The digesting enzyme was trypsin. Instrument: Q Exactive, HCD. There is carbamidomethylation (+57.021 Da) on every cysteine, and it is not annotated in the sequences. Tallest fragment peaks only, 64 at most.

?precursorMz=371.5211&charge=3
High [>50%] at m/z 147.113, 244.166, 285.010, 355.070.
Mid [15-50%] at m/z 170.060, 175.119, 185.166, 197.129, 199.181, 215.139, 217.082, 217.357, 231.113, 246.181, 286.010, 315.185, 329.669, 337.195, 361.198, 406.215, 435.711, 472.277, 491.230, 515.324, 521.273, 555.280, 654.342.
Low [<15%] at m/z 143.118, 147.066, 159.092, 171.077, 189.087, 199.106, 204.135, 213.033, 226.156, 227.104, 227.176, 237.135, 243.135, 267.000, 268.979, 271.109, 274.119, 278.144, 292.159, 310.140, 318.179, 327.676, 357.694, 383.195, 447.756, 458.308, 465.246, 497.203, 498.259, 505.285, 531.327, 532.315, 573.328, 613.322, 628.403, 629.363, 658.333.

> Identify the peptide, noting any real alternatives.
LESEVGHWR - 0.99

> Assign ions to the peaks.
555.28 (y4) | 215.14 (a2) | 654.34 (y5) | 175.12 (y1) | 491.23 (y8-H2O++) | 361.20 (y2) | 435.71 (y7++) | 327.68 (y5++) | 498.26 (y3) | 383.20 (y6-H2O++) | 278.14 (y4++) | 159.09 (immonium W) | 243.14 (b2)

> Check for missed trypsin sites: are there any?
It has none.

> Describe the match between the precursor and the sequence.
The theoretical m/z is 371.5210, which gives an error of +0.4 ppm.

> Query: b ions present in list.
b2.